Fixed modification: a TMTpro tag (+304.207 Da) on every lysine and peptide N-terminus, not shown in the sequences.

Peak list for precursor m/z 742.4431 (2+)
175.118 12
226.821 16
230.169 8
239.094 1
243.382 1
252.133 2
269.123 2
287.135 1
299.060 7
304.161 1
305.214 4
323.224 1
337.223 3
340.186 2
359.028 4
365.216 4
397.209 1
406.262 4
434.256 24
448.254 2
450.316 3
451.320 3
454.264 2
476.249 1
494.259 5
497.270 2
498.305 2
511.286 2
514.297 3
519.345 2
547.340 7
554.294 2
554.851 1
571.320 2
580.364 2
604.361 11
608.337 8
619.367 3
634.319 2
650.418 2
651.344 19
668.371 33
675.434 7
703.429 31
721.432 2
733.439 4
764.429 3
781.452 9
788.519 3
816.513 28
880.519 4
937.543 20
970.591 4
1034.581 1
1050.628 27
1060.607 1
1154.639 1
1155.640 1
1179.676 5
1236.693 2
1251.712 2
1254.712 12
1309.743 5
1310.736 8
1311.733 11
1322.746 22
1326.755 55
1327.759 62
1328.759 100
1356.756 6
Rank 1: EIGVIPGPLER
Estimated probability: 0.99
Mods: only the fixed ones | Formula: C61[13C]7H115N15[15N]2O19 | Theoretical neutral mass: 1482.8731 Da | Share of listed intensity explained: 43% | Backbone bonds with an ion: 9 of 10 | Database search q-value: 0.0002 | Precursor neutral mass: 1482.872 Da | Order not fixed by the main ion series: P8-L9
Ions assigned: 175.12 -> y(1), 252.13 -> int. PGP, 287.14 -> y(2)-NH3, 304.16 -> y(2), 305.21 -> whole tag, 340.19 -> int. PLE, 365.22 -> int. IPGP, 397.21 -> int. GPLE, 406.26 -> a(1), 434.26 -> b(1), 494.26 -> int. PGPLE, 497.27 -> y(4)-NH3, 514.30 -> y(4), 519.35 -> a(2), 547.34 -> b(2), 554.29 -> y(5)-NH3, 571.32 -> y(5), 604.36 -> b(3), 651.34 -> y(6)-NH3, 668.37 -> y(6), 675.43 -> a(4), 703.43 -> b(4), 733.44 -> prec-H2O^2, 764.43 -> y(7)-NH3, 781.45 -> y(7), 788.52 -> a(5), 816.51 -> b(5), 880.52 -> y(8), 937.54 -> y(9), 970.59 -> b(7), 1050.63 -> y(10)

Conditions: The digesting enzyme was trypsin. Run on Orbitrap Fusion Lumos.